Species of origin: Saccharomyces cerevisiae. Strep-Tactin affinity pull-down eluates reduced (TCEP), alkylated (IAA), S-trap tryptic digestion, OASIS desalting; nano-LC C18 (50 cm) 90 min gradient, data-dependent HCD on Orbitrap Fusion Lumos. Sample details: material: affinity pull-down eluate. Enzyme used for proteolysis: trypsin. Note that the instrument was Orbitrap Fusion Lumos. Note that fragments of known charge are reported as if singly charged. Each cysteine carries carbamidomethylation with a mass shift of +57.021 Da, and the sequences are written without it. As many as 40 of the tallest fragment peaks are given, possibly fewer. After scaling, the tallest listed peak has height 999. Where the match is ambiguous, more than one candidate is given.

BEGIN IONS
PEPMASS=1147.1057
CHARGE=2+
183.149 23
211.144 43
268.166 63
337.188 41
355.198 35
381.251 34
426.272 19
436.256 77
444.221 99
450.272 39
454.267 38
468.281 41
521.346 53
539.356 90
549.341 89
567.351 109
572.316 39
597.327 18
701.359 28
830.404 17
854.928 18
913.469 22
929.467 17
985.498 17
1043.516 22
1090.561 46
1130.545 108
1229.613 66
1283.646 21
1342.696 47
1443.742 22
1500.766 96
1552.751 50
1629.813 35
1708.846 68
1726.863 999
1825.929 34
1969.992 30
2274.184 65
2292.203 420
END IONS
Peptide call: LPLGSVPEGTIVSNVEEKPGDR
Reliability: near certain, 99%
Other candidates: none found
Elemental formula: C99H165N27O35 | Error: +0.3 ppm | Intensity explained: 78% | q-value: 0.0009 | Protein: Large ribosomal subunit protein uL2B (RPL2B, P0CX46) | Residues: 102-123 | Species: Saccharomyces cerevisiae | Peptide ends: one end was not made by the enzyme
Peak assignments: y4 at 444.221 | y5 at 572.316 | y6 at 701.359 | y7 at 830.404 | y8 at 929.467 | y9 at 1043.516 | y10 at 1130.545 | y11 at 1229.613 | y12 at 1342.696 | y13 at 1443.742 | y14 at 1500.766 | y15 at 1629.813 | y16 at 1726.863 | y17 at 1825.929 | y17++ at 913.469 | y19 at 1969.992 | y19++ at 985.498 | y21++ at 1090.561 | b2 at 211.144 | b4 at 381.251 | b5 at 468.281 | b6 at 567.351 | y16-H2O at 1708.846 | y16-H2O++ at 854.928 | b5-H2O at 450.272 | b6-H2O at 549.341 | a2 at 183.149 | a6 at 539.356 | int(PLG) at 268.166 | int(EKP-H2O) at 337.188 | int(EKP) at 355.198 | int(PLGSV) at 454.267 | int(PEGTIV) at 597.327